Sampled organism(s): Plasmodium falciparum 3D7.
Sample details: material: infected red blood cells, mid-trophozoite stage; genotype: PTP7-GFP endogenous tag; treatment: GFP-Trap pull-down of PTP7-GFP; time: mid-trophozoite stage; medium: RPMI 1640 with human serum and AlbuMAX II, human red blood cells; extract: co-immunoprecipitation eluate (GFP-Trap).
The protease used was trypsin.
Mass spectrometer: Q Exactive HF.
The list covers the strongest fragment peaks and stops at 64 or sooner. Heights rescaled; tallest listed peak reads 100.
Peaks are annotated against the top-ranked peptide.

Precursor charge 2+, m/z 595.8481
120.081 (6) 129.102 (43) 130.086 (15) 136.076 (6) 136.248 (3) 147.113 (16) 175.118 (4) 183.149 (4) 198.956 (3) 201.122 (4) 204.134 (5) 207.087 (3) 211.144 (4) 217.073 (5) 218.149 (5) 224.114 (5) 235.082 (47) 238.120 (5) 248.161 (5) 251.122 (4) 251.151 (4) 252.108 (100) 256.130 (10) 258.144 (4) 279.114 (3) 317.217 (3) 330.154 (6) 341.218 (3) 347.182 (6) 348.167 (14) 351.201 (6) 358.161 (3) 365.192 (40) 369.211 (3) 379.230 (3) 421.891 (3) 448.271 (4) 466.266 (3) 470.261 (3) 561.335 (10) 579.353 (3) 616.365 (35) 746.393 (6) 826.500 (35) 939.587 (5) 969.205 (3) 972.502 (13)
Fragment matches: 147.113 (y1) | 248.161 (y2) | 448.271 (y4) | 616.365 (y6) | 826.500 (y8) | 939.587 (y9) | 252.108 (b2) | 365.192 (b3) | 129.102 (y1-H2O) | 130.086 (y1-NH3) | 235.082 (b2-NH3) | 347.182 (b3-H2O) | 348.167 (b3-NH3) | 224.114 (a2) | 183.149 (internal LP-CO) | 201.122 (internal SI) | 211.144 (internal LP) | 238.120 (internal PAS-H2O) | 251.151 (internal HL) | 256.130 (internal PAS) | 369.211 (internal LPAS) | 379.230 (internal PLPA) | 466.266 (internal PLPAS) | 470.261 (internal PASIT) | 579.353 (internal PLPASI)
Match: NHLPLPASITK
Chance of being right: 99%
Formula: C54H91N15O15; Error: -0.2 ppm; Backbone bonds with an ion: 6 of 10; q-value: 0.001; From protein: EMP1-trafficking protein (PF3D7_0202200, Q8I669); Organism: Plasmodium falciparum; Order not shown by the fragments: N1-H2, P4-L5, P6-A7, S8-I9